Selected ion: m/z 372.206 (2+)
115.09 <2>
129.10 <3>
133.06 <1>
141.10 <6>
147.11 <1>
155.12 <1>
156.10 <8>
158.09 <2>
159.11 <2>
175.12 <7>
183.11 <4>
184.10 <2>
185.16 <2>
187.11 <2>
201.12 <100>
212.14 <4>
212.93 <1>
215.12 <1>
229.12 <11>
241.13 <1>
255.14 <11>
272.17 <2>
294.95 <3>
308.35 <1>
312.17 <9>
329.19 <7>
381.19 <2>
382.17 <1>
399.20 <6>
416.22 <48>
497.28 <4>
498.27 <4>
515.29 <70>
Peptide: DIVSGPR [0.98]
Modifications: none; Share of listed intensity explained: 86%; Bonds covered: 5 of 6; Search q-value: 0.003; Observed mass: 742.397 Da; Residues the ladder does not order: D1-I2
Identified fragments:
m/z 158.09: y1-NH3
m/z 159.11: int. VS-CO
m/z 175.12: y1
m/z 187.11: int. VS
m/z 201.12: a2
m/z 229.12: b2
m/z 255.14: y2-NH3
m/z 272.17: y2
m/z 312.17: y3-NH3
m/z 329.19: y3
m/z 399.20: y4-NH3
m/z 416.22: y4
m/z 497.28: y5-H2O
m/z 498.27: y5-NH3
m/z 515.29: y5

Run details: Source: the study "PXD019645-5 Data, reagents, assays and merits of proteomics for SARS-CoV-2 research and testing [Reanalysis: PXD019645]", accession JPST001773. Protease for the digest: trypsin. Spectra from Orbitrap Fusion Lumos.